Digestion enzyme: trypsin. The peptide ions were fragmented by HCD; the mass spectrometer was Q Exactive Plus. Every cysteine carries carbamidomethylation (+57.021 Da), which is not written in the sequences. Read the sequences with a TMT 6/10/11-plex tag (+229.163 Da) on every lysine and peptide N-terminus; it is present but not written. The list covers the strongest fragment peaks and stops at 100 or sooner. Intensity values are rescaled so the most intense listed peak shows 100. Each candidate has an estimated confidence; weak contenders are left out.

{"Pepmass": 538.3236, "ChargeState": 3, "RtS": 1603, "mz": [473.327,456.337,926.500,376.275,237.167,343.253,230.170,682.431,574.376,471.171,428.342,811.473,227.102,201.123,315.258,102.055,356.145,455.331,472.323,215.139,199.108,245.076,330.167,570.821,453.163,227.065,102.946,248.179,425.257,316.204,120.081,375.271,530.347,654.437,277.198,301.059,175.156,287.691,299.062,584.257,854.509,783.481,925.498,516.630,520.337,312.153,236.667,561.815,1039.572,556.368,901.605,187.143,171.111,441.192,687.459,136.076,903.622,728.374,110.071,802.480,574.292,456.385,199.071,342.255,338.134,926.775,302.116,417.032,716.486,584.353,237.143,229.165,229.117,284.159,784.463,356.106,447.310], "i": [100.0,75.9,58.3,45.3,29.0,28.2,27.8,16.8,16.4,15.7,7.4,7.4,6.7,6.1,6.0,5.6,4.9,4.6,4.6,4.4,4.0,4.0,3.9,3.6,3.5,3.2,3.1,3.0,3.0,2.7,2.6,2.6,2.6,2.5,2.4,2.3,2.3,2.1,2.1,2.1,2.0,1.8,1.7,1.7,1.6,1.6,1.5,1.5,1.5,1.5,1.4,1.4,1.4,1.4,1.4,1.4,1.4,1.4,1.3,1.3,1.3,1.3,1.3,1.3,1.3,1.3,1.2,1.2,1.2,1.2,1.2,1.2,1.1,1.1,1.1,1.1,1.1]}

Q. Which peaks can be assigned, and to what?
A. 376.28 = y1; 473.33 = y2; 237.17 = y2++; 574.38 = y3; 287.69 = y3++; 687.46 = y4; 802.48 = y5; 343.25 = b1; 456.34 = b2; 682.43 = b4; 811.47 = b5; 926.50 = b6; 556.37 = y3-H2O; 315.26 = a1; 428.34 = a2; 654.44 = a4; 783.48 = a5; 171.11 = int. TP-CO; 187.14 = int. IT-CO; 199.11 = int. TP; 201.12 = int. DI-CO; 215.14 = int. IT; 227.07 = int. ED-H2O; 227.10 = int. PE; 229.12 = int. DI; 245.08 = int. ED; 312.15 = int. DIT-H2O; 330.17 = int. DIT; 338.13 = int. PEE-H2O; 356.15 = int. PEE; 471.17 = int. PEED; 584.26 = int. PEEDI; 102.06 = imm E; 230.17 = cleaved tag

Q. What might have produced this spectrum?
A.
* LIPEEDITPK (confidence 99%)